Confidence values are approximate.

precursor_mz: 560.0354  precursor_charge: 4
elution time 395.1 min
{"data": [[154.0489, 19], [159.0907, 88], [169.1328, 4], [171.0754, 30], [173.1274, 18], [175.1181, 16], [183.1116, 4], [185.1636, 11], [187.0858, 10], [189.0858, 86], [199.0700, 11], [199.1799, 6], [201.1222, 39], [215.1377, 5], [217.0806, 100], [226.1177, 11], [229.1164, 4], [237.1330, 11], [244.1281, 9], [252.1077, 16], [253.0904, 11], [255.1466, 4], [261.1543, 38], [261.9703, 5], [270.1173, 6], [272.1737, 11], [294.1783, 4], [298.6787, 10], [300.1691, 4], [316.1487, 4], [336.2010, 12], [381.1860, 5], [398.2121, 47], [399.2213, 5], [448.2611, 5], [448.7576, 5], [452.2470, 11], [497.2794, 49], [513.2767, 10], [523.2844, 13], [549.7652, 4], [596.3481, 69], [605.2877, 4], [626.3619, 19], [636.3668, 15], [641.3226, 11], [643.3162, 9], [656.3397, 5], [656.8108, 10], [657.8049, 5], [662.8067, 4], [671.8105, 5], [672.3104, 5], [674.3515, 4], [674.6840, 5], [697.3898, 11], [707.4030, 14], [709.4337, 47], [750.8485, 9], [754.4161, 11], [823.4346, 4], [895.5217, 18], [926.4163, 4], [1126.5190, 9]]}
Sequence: SEVTEHDKSESLWLVVHNK [very strong, 99%]
Modifications: none
Precursor mass error: +0.0 ppm
Explained intensity: 71%
Bond coverage: 9 of 18
Neutral mass: 2236.112 Da
Interpreted peaks:
217.0806: b2
159.0907: imm(W)
189.0858: a2
596.3481: y5
497.2794: y4
398.2121: y3
709.4337: y6
201.1222: VT internal
261.1543: y2
173.1274: VT-CO internal
895.5217: y7
252.1077: HN internal
336.2010: VVH internal
272.1737: LW-CO internal
237.1330: VH internal
199.0700: b2-H2O
641.3226: y16^3+
253.0904: HD internal
298.6787: y5^2+
244.1281: y2-NH3
674.6840: y17^3+ 13C
381.1860: y3-NH3
672.3104: b12^2+ 13C
671.8105: b12^2+
448.2611: y7^2+
300.1691: LW internal
662.8067: b12-H2O^2+
316.1487: b3
926.4163: b8
183.1116: VT-H2O internal
674.3515: y17^3+
229.1164: EV internal

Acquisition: The sample was obtained from Trichoplax sp. H2. Recorded for this sample: material: whole animals. Cleaved with trypsin. How were the spectra acquired? On Q Exactive, using HCD.